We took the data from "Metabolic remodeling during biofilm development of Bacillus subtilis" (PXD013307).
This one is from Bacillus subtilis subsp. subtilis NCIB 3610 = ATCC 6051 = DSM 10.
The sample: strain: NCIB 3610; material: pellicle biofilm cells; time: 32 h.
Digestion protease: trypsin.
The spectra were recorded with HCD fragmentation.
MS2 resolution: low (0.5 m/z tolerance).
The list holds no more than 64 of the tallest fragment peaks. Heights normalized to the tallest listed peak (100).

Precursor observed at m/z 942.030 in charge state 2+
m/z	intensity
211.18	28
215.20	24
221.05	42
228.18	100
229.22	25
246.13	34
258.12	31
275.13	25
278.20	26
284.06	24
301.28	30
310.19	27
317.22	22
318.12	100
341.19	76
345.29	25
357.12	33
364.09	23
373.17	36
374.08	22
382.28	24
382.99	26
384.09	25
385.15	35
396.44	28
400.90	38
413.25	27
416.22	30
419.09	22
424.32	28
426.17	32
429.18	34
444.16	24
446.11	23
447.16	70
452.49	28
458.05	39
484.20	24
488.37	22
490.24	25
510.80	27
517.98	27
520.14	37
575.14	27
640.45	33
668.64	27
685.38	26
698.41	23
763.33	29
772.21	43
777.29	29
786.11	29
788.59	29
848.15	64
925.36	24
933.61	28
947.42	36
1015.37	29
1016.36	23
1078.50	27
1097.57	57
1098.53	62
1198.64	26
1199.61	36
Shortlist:
1. AKEENLTPIVIGSDVAVK [very likely, 90%]
Monoisotopic mass: 1882.0411 Da; Share of listed intensity explained: 20%; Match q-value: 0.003; Observed mass: 1882.045 Da
Labelled peaks: {"228.18": "y2-H2O+", "246.13": "y2+", "317.22": "y3+", "416.22": "y4+", "444.16": "y9++", "458.05": "b4+", "685.38": "b6+", "786.11": "b7+", "788.59": "y8+", "1078.50": "b10-NH3+", "1097.57": "y11+", "1198.64": "y12+"}